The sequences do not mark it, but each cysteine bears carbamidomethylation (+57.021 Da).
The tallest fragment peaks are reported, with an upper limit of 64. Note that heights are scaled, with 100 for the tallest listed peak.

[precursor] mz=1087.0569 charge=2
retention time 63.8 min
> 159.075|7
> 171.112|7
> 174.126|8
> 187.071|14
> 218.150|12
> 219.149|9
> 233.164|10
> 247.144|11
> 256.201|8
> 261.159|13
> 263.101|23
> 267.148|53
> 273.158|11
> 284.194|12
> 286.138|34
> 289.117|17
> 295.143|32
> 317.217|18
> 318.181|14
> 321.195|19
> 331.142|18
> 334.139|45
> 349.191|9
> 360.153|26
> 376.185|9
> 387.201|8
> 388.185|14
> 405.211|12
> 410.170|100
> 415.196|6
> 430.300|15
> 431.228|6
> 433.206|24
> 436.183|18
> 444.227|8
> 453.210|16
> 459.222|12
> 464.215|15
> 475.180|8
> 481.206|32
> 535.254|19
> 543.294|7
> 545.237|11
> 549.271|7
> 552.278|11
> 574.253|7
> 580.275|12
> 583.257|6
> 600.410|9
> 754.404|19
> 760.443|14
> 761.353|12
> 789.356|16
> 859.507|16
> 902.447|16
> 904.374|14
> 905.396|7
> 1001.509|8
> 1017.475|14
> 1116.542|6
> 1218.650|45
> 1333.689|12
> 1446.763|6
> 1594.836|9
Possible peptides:
- FFDAVFLDPFDVCGLIVAK (prob. 0.99)
Modified residues: only the fixed ones; Molecular formula: C105H153N21O27S; Precursor mass error: +1.2 ppm; Explained intensity: 59%; Bond coverage: 13 of 18; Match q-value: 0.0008; Neutral mass: 2172.099 Da; Residues the ladder does not order: P9-D11, G14-L15, A18-K19
Annotation:
| m/z | ion |
|---|---|
| 218.150 | y2 |
| 267.148 | a2 |
| 284.194 | internal GLI |
| 286.138 | internal DAV |
| 295.143 | b2 |
| 317.217 | y3 |
| 318.181 | internal AVF |
| 331.142 | internal CGL |
| 334.139 | internal FDA |
| 360.153 | internal DPF |
| 376.185 | internal FLD |
| 410.170 | b3 |
| 430.300 | y4 |
| 433.206 | internal FDAV |
| 444.227 | internal CGLI |
| 453.210 | a4 |
| 459.222 | internal PFDV |
| 475.180 | internal DPFD |
| 481.206 | b4 |
| 552.278 | a5 |
| 580.275 | b5 |
| 600.410 | y6 |
| 760.443 | y7 |
| 859.507 | y8 |
| 1218.650 | y11 |
| 1333.689 | y12 |
| 1446.763 | y13 |

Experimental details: Conditions of this sample: genotype: wild type. Proteolysis: trypsin. Fragmentation technique: HCD.